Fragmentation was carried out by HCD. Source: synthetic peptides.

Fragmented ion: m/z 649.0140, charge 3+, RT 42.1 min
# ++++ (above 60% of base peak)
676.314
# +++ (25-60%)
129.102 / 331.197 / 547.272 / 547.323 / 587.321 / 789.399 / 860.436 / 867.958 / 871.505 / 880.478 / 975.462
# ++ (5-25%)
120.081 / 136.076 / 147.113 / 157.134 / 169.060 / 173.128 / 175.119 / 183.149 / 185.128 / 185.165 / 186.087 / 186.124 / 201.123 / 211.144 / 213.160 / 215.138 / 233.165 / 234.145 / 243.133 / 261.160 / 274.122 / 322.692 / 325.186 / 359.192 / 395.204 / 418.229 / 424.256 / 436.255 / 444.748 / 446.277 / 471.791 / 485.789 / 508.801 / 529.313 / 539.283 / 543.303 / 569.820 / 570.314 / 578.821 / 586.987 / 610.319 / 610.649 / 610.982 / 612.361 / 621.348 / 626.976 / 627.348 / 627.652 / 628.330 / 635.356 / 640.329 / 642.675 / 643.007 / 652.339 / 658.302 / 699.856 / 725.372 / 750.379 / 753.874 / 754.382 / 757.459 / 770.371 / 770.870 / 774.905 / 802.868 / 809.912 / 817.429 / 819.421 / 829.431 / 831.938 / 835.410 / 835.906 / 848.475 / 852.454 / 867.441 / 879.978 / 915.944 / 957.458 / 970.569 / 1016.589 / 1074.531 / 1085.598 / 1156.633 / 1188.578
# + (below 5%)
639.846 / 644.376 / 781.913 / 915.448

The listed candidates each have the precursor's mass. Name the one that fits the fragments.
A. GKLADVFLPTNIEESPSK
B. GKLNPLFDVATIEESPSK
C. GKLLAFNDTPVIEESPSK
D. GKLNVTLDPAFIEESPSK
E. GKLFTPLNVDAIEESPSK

E, which is GKLFTPLNVDAIEESPSK. b and y ions matched in the spectrum: 12 for A, 12 for B, 12 for C, 12 for D and 28 for E.

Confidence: 99%
Identified fragments:
676.314  y6
975.462  y9
789.399  y7
860.436  y8
331.197  y3
129.102  y1-H2O
871.505  b8
547.272  y5
547.323  b5
418.229  y4
643.007  prec-H2O+++
1156.633  b11
120.081  imm F
183.149  int. PL-CO
446.277  b4
186.124  b2
147.113  y1
539.283  int. PLNVD
757.459  b7
395.204  y7++
211.144  int. PL
699.856  y13++
1085.598  b10
658.302  y6-H2O
569.820  b11-H2O++
157.134  int. AI-CO
529.313  b5-H2O
750.379  y14++
578.821  b11++
436.255  b8++
543.303  b10++
215.138  int. IE-CO
424.256  int. PLNV
185.128  int. AI
485.789  b9++
1074.531  y10
325.186  int. PLN
610.319  int. PLNVDA
243.133  int. IE
1188.578  y11
233.165  int. LF-CO
957.458  y9-H2O
261.160  int. LF
627.348  b6-NH3
234.145  y2
322.692  b6++
970.569  b9
644.376  b6